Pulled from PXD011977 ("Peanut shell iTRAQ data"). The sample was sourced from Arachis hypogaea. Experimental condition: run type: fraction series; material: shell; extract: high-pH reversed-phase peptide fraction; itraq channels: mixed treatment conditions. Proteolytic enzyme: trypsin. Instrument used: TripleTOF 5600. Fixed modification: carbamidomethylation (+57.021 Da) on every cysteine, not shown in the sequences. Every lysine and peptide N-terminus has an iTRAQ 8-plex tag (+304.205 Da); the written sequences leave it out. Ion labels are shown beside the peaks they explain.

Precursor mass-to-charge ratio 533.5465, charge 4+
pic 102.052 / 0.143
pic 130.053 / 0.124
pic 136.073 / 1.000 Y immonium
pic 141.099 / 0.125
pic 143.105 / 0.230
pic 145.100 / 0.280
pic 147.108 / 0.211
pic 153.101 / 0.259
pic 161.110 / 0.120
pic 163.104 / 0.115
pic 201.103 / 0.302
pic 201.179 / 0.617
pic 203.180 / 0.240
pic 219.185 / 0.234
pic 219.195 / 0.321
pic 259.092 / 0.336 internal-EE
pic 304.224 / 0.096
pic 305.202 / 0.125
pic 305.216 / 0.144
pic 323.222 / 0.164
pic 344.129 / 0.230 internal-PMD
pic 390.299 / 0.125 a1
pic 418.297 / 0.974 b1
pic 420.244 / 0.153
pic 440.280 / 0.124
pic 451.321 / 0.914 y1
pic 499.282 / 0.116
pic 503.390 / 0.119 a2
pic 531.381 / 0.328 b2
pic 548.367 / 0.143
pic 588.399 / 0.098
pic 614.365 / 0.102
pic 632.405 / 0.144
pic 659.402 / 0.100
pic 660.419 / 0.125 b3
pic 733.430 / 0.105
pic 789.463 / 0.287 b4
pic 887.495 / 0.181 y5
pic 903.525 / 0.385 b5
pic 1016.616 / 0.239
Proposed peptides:
  LLEENLPMDSAYK - almost certain, 99%
Formula: C81[13C]14H155N21[15N]2O29S
Monoisotopic mass: 2130.1492 Da
Matched intensity: 49%
Observed mass: 2130.157 Da